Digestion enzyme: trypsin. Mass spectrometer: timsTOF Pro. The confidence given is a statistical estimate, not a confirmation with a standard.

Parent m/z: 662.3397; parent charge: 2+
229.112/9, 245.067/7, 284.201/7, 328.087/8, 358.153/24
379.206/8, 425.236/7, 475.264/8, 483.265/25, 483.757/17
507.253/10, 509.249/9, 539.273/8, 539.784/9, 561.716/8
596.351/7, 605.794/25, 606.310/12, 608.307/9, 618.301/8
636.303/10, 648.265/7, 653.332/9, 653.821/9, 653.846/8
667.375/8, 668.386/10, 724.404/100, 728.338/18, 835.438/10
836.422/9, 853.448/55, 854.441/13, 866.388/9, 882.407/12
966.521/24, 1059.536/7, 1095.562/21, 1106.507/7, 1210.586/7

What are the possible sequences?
{"LDELEGALHQAK": 0.99}

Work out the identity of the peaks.
y4 = 483.265 | y5 = 596.351 | y6 = 667.375 | y7 = 724.404 | y8 = 853.448 | y9 = 966.521 | y10 = 1095.562 | y11 = 1210.586 | y11 2+ = 605.794 | b2 = 229.112 | b3 = 358.153 | b7 = 728.338 | y8-H2O = 835.438 | y8-NH3 = 836.422 | y9-NH3 2+ = 475.264 | y10-H2O 2+ = 539.273 | y10-NH3 2+ = 539.784 | prec-H2O 2+ = 653.332 | prec-NH3 2+ = 653.846 | internal LHQ = 379.206

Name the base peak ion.
What appears at m/z 724.404 is y7, namely the last 7 residues (GALHQAK), charge 1+.

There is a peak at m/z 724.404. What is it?
The ion at m/z 724.404 is y7, corresponding to the last 7 residues (GALHQAK), charge 1+.

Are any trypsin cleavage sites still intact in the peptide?
Missed sites: 0.

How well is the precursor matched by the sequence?
Against the calculated m/z of 662.3488, the error is -13.7 ppm.